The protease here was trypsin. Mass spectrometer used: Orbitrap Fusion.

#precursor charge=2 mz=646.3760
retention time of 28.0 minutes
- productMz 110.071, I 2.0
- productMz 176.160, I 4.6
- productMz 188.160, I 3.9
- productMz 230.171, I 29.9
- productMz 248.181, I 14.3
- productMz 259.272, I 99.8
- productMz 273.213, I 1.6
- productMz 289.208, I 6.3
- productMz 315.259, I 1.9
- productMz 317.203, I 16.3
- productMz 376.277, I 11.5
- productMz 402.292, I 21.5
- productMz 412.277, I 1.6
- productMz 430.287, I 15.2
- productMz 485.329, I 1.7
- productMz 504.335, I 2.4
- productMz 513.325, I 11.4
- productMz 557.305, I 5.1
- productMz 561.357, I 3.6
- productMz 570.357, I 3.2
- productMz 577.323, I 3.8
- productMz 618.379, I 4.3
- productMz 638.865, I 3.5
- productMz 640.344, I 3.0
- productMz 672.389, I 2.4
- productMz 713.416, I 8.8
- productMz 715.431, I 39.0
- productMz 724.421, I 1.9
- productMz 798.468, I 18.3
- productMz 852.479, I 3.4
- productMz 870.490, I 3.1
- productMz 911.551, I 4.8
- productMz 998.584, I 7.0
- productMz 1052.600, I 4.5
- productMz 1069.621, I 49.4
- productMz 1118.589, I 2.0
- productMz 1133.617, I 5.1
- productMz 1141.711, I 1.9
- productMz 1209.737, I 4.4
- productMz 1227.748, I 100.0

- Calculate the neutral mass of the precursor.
  A neutral mass of 1290.737 Da follows from (m/z − 1.00728) × 2.

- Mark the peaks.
  376.277 y1 +K(tmt); 504.335 y2 +Q; 561.357 y3 +G; 618.379 y4 +G; 715.431 y5 +P; 317.203 b1 +(tmt)-S; 430.287 b2 +I; 577.323 b3 +M(ox); 798.468 y6-CH4SO; 911.551 y7-CH4SO; 412.277 b2-H2O; 513.325 b3-CH4SO; 724.421 b6-CH4SO; 852.479 b7-CH4SO; 289.208 a1; 402.292 a2; 230.171 intact tag

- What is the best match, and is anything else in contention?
  (tmt)-SIM(ox)PGGQK(tmt)
Certainty: 99%

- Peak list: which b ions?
  b1, b2 and b3.

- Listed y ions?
  y1, y2, y3, y4 and y5.

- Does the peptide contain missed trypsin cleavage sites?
  None were missed.